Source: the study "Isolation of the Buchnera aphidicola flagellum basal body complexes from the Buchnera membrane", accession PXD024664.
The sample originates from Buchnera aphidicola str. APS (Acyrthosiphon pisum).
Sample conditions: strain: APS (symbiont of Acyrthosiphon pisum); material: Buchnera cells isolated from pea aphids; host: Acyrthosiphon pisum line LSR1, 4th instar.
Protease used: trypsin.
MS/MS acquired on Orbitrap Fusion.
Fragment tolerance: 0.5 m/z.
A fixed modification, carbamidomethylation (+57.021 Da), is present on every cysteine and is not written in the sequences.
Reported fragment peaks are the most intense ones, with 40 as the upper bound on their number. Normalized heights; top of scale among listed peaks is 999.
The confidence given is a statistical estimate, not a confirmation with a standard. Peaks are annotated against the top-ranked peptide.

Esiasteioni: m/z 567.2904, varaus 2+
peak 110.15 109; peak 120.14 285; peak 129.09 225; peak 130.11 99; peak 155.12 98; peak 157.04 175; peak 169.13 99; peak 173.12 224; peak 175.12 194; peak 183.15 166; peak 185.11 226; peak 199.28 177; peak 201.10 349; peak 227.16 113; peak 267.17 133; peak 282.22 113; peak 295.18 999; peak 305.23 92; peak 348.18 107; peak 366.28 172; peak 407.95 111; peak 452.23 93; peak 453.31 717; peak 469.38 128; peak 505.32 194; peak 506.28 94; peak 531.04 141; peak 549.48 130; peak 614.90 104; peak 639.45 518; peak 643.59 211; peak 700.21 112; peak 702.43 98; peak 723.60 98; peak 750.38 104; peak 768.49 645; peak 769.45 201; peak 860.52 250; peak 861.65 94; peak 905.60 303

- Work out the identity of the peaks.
  110.15 = immonium H | 120.14 = immonium F | 175.12 = y1+ | 201.10 = a2+ | 305.23 = y2-NH3+ | 348.18 = b3-H2O+ | 366.28 = b3+ | 453.31 = y7++ | 469.38 = y3+ | 639.45 = y5+ | 768.49 = y6+ | 769.45 = y6+ 13C | 905.60 = y7+

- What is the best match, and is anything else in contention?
  DIHEGIFFR (confidence 99%)

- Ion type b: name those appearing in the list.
  b3.